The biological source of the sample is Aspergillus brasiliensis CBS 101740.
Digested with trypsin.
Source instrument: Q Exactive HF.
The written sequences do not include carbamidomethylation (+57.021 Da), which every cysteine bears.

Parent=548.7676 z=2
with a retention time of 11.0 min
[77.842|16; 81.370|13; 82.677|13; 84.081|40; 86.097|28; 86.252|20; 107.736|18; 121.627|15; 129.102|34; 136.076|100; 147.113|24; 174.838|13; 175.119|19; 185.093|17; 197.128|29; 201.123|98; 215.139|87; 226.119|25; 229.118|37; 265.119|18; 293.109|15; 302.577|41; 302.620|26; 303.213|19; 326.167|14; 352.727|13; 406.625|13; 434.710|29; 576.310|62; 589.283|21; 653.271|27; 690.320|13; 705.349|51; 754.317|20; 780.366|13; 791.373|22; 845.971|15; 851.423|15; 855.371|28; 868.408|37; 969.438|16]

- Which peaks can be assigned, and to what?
  147.113  y1 +K
303.213  y2 +R
576.310  y5 +GTD
705.349  y6 +E
868.408  y7 +Y
434.710  y7(2+)
229.118  b2 +DL
129.102  y1-H2O
201.123  a2
84.081  immonium K-NH3
86.097  immonium L/I
136.076  immonium Y

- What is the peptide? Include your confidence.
  DLYEGTDRK
Match probability: 0.99
Close rivals: none

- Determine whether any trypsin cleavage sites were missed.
  It contains 1, located after R8.

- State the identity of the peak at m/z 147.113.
  m/z 147.113 is labelled y1, which refers to the last residue (K), charge 1+.